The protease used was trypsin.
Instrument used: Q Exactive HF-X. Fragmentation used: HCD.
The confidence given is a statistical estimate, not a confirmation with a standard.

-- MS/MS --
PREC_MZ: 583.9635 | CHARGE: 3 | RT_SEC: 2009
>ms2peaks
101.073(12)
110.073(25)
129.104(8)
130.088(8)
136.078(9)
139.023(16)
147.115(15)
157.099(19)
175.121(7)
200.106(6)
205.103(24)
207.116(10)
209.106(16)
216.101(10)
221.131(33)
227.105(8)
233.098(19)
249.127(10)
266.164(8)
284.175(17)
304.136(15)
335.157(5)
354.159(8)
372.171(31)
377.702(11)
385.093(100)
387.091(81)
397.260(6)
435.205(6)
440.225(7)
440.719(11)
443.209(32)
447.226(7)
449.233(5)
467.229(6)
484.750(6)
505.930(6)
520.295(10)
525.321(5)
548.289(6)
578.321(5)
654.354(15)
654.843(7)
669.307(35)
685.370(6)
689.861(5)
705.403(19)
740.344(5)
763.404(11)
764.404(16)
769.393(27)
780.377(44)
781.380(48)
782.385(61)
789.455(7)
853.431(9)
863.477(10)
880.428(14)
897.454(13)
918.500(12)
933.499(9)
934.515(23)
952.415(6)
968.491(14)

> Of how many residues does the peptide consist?
15 residues long.

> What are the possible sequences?
AYHAPEIAQDEQLHK
Estimated confidence: 99%

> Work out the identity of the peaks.
101.07: imm. Q
110.07: imm. H
129.10: y1-H2O
130.09: y1-NH3
136.08: imm. Y
147.12: y1
207.12: a2
266.16: y2-H2O
284.18: y2
335.16: b6^2
354.16: b3-H2O
372.17: b3
397.26: y3
435.21: int HAPE
440.23: y7-H2O^2
440.72: y7-NH3^2
443.21: b4
449.23: y7^2
484.75: y8^2
505.93: y13^3
525.32: y4
669.31: b6
689.86: y12^2
769.39: y6
782.39: b7
853.43: b8
880.43: y7-NH3
897.45: y7
968.49: y8